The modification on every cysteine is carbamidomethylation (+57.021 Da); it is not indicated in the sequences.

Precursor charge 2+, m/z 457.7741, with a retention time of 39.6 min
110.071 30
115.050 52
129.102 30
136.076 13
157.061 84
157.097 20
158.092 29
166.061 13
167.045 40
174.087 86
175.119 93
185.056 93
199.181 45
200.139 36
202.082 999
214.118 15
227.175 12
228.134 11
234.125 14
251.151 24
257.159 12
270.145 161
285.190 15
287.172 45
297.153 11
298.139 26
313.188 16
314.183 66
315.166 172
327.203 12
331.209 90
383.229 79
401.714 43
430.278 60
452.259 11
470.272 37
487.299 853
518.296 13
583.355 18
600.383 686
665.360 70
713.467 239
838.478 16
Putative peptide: SNIIGVGVR
How sure: very strong
Theoretical neutral mass: 913.5345 Da | Explained intensity: 85% | Cleavages seen: 6 of 8 | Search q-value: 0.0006 | Order not shown by the fragments: S1-N2, G7-V8
Labelled peaks: b2 202.08 | y5 487.30 | y6 600.38 | y7 713.47 | b3 315.17 | b2-NH3 185.06 | y1 175.12 | y3 331.21 | a2 174.09 | y3-NH3 314.18 | y4 430.28 | a3 287.17 | internal II-CO 199.18 | y5-NH3 470.27 | internal NI-CO 200.14 | internal GV-CO 129.10 | y1-NH3 158.09 | b3-NH3 298.14 | internal GV 157.10 | y6-NH3 583.36 | internal GVGV 313.19 | internal GVG 214.12 | y2-NH3 257.16 | internal IGVG 327.20 | internal II 227.18 | b3-H2O 297.15 | internal NI 228.13

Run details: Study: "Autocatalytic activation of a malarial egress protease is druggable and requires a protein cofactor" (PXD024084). Sample origin: Plasmodium falciparum 3D7. Experimental condition: material: schizonts (in human erythrocytes); extract: anti-HA immunoprecipitate, SDS-PAGE gel band; fraction: gel band H. Digested with trypsin. For these measurements the instrument was Orbitrap Fusion Lumos and fragmentation was done by HCD.